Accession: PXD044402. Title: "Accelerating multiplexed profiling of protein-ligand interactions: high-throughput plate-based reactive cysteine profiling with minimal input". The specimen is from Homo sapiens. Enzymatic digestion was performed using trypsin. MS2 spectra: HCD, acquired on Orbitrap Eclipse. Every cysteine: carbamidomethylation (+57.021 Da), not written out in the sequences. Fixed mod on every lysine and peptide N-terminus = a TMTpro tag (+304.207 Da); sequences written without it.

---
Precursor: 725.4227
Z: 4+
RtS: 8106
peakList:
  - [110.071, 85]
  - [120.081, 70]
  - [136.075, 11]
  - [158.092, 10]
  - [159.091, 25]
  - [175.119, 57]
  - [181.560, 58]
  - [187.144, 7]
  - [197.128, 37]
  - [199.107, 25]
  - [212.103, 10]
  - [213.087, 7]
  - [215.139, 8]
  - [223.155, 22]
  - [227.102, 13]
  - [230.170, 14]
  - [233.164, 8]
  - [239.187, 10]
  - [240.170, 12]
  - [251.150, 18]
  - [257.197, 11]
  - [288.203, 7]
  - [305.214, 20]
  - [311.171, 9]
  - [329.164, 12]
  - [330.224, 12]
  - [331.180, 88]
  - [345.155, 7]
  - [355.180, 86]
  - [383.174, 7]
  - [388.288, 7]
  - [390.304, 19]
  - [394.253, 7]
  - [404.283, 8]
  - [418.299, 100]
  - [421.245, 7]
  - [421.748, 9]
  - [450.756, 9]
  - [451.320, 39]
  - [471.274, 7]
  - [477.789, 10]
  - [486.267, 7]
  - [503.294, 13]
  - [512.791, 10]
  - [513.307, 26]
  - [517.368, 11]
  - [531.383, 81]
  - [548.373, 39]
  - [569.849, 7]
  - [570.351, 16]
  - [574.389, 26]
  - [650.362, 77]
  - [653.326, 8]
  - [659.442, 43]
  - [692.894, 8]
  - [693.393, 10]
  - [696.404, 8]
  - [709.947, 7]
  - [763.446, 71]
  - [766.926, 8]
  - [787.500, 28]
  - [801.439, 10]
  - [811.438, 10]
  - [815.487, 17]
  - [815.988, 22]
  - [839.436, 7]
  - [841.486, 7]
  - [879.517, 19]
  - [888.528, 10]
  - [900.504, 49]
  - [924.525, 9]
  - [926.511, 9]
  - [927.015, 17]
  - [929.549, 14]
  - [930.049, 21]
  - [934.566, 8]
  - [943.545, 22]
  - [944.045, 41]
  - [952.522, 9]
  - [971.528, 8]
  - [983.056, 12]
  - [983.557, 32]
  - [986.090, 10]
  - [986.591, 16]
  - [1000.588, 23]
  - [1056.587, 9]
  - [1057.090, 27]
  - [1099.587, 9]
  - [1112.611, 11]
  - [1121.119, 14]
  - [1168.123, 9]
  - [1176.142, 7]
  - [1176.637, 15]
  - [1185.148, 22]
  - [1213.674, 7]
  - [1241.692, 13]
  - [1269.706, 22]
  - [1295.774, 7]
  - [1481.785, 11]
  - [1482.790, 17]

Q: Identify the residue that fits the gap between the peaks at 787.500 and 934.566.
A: Observed difference: 147.066. Matching residue: phenylalanine (F). Residue mass: 147.068.

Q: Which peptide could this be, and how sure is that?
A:
- LIQQFLTLRPDQQLHIFNTLR (0.99)

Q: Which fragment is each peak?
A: 175.119 y1 | 288.203 y2 | 503.294 y4 | 650.362 y5 | 763.446 y6 | 900.504 y7 | 450.756 y7²⁺ | 1269.706 y10 | 1481.785 y12 | 926.511 y15²⁺ | 983.056 y16²⁺ | 1056.587 y17²⁺ | 418.299 b1 | 531.383 b2 | 659.442 b3 | 787.500 b4 | 934.566 b5 | 815.487 b11²⁺ | 879.517 b12²⁺ | 943.545 b13²⁺ | 158.092 y1-NH3 | 486.267 y4-NH3 | 1176.142 y19-NH3²⁺ | 390.304 a1 | 187.144 internal-LT-CO | 197.128 internal-LT-H2O | 213.087 internal-PD | 215.139 internal-LT | 223.155 internal-LH-CO | 251.150 internal-LH | 110.071 imm. H | 120.081 imm. F | 305.214 intact tag | 815.988 b11²⁺ 13C | 927.015 y15²⁺ 13C | 944.045 b13²⁺ 13C | 1176.637 y19-NH3²⁺ 13C | 1482.790 y12 13C

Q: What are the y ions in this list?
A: y1, y2, y4, y5, y6, y7, y10, y12, y15, y16 and y17.

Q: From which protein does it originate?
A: Phosphatidate cytidylyltransferase 2 (CDS2, O95674), residues 409 to 429.

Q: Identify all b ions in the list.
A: b1, b2, b3, b4, b5, b11, b12 and b13.